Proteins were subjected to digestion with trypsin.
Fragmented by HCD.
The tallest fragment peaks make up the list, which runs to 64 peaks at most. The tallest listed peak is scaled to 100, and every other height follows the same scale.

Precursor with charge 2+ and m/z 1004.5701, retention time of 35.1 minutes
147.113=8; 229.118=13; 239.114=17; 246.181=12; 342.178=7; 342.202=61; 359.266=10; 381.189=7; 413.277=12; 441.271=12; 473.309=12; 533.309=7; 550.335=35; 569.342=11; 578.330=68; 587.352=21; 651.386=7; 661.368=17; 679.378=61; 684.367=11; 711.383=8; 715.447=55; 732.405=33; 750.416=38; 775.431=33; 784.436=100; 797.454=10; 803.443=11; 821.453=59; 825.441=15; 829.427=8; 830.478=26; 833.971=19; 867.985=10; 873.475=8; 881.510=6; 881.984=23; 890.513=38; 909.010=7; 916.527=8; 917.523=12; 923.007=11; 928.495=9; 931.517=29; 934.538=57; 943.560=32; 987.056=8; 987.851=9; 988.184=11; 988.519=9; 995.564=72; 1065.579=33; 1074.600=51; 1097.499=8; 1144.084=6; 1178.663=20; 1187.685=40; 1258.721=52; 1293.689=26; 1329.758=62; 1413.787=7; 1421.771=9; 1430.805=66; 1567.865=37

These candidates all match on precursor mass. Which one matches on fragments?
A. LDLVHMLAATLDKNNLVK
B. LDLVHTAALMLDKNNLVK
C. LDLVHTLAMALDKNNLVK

Answer: B

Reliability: 0.99
Assigned peaks: 147.113 is y1, 246.181 is y2, 359.266 is y3, 473.309 is y4, 587.352 is y5, 715.447 is y6, 830.478 is y7, 943.560 is y8, 1074.600 is y9, 1187.685 is y10, 1258.721 is y11, 1329.758 is y12, 1430.805 is y13, 1567.865 is y14, 784.436 is y14^2, 833.971 is y15^2, 890.513 is y16^2, 229.118 is b2, 342.202 is b3, 441.271 is b4, 578.330 is b5, 679.378 is b6, 750.416 is b7, 821.453 is b8, 934.538 is b9, 1065.579 is b10, 1178.663 is b11, 1293.689 is b12, 825.441 is b15^2, 881.984 is b16^2, 931.517 is b17^2, 1413.787 is y13-NH3, 775.431 is y14-H2O^2, 881.510 is y16-H2O^2, 661.368 is b6-H2O, 732.405 is b7-H2O, 803.443 is b8-H2O, 916.527 is b9-H2O, 873.475 is b16-NH3^2, 923.007 is b17-NH3^2, 413.277 is a4, 550.335 is a5, 651.386 is a6, 995.564 is prec-H2O^2, 239.114 is internal HT, 342.178 is internal NNL, 381.189 is internal HTAA